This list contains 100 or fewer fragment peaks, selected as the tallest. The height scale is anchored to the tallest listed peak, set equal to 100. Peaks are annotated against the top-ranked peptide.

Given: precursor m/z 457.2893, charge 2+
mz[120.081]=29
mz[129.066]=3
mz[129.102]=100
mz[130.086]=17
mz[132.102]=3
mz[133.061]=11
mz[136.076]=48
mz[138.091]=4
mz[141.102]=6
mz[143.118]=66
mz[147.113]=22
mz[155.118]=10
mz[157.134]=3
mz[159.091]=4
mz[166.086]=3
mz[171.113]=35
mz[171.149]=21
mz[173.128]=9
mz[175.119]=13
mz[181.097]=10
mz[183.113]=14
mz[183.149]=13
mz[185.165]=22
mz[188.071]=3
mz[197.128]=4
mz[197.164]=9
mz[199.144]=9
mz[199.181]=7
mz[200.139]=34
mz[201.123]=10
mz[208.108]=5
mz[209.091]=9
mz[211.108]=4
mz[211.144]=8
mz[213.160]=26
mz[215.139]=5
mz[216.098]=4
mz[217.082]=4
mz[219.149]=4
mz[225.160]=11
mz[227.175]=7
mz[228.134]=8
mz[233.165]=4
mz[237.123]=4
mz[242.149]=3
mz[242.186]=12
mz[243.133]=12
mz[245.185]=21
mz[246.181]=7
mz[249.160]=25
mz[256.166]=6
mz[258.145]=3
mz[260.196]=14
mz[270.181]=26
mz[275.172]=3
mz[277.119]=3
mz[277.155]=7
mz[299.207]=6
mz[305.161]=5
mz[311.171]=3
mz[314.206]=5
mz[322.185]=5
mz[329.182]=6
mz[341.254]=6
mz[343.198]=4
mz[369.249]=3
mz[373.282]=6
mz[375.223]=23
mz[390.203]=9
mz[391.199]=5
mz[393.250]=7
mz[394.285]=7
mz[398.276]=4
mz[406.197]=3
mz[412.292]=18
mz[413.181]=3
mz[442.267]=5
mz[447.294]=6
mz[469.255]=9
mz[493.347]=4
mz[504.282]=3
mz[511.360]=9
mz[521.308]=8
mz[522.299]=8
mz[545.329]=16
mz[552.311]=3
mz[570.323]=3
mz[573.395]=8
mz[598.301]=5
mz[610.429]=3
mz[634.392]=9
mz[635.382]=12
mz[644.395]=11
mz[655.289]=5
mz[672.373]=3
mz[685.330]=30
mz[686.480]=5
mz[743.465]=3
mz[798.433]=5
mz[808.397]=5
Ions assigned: 143.118 = a2+, 171.113 = b2+, 242.186 = a3+, 270.181 = b3+, 341.254 = a4+, 369.249 = b4+, 375.223 = y3+, 545.329 = y5+, 644.395 = y6+, 743.465 = y7+
Best match: GIVVGIKLD
Confidence in the match: 0.35
Measured neutral mass: 912.564 Da

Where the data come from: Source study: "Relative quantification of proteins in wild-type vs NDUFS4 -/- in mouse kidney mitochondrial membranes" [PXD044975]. In terms of species, the sample is from Mus musculus. The study examines how loss of complex I subunit NDUFS4, in a mouse model of Leigh syndrome, affects complex I structure, assembly and function. This dataset gives label-free relative quantification of proteins in kidney mitochondrial membranes from wild-type and ndufs4 knockout littermates, with repeated injections of one sample per genotype. Experimental condition: material: kidney mitochondrial membranes; genotype: Ndufs4 knockout (-/-); health: Leigh syndrome model; time: age 4-5 weeks. The proteins underwent trypsin digestion. The spectra come from Q Exactive HF, and fragmentation was by HCD.